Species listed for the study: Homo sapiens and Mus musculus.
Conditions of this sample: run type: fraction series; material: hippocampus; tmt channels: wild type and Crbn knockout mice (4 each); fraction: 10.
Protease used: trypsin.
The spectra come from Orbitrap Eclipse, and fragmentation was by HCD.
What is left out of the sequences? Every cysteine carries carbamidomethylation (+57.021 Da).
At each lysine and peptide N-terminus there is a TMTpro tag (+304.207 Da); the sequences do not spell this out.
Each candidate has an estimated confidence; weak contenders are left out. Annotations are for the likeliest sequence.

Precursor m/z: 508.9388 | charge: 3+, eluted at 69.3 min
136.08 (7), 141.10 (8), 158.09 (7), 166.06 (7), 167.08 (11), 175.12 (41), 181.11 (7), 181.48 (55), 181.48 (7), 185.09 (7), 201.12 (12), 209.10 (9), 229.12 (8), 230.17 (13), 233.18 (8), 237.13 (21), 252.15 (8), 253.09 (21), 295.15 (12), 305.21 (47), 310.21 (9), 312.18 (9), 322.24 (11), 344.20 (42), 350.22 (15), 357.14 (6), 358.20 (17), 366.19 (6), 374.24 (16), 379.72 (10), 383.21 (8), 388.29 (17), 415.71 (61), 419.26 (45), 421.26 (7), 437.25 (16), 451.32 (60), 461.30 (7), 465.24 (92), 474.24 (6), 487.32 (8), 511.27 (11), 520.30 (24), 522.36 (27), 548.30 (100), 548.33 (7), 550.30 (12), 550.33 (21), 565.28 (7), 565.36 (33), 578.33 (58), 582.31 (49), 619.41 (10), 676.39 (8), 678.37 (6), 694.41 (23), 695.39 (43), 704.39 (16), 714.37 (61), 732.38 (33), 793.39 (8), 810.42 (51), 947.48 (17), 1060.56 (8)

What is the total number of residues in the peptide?
The peptide is 10 residues long.

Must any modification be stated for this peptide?
No.

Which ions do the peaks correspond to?
158.09 y1-NH3 | 175.12 y1 | 295.15 y2-NH3 | 305.21 whole tag | 312.18 y2 | 358.20 b3²⁺ | 366.19 y3-NH3 | 383.21 y3 | 415.71 b4²⁺ | 437.25 a1 | 465.24 b1 | 474.24 y8²⁺ | 511.27 y4 | 550.33 a2 | 565.28 y5-NH3 | 578.33 b2 | 582.31 y5 | 678.37 y6-NH3 | 695.39 y6 | 793.39 y7-NH3 | 810.42 y7 | 947.48 y8 | 1060.56 y9

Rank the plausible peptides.
CLHDIAQAHR [near certain, 99%]

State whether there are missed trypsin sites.
Count: 0.

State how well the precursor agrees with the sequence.
Taking 508.9390 as the calculated m/z, the error equals -0.4 ppm.